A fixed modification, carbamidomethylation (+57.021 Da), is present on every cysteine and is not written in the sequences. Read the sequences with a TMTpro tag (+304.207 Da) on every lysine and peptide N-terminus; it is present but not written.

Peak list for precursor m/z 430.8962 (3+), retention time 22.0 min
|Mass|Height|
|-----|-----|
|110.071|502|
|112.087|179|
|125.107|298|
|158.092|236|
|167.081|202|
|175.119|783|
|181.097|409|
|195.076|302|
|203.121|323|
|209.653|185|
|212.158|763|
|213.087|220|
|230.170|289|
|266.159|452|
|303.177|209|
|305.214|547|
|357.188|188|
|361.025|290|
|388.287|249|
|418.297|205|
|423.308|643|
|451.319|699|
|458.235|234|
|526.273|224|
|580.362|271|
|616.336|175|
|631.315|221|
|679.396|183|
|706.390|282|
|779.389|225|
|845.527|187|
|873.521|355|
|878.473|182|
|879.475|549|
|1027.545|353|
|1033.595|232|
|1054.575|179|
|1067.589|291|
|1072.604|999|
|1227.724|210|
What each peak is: 112.087 is imm R-17; 158.092 is y1-17; 175.119 is y1; 181.097 is y3^2; 305.214 is tag ion; 458.235 is y4; 616.336 is b5-18
Best hit: GGGGTAGAPGER
Est. probability: 90%
Other possibilities: n/a
Mods: only the fixed ones
Matched intensity: 19%
Bond coverage: 3 of 11
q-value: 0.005
From protein: Collagen alpha-3(VI) chain (Col6a3, E9PWQ3)
Protein positions: 2249-2260
Species: Mus musculus
Precursor neutral mass: 1289.667 Da
Residues whose order the peaks leave open: G1-A8, G10-E11

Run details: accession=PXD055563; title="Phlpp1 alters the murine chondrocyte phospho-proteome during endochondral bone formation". Sample from Mus musculus. Conditions of this sample: material: chondrocytes; extract: total protein (unenriched); fraction: 02. The digesting enzyme was trypsin. Acquisition was done on Orbitrap Fusion Lumos.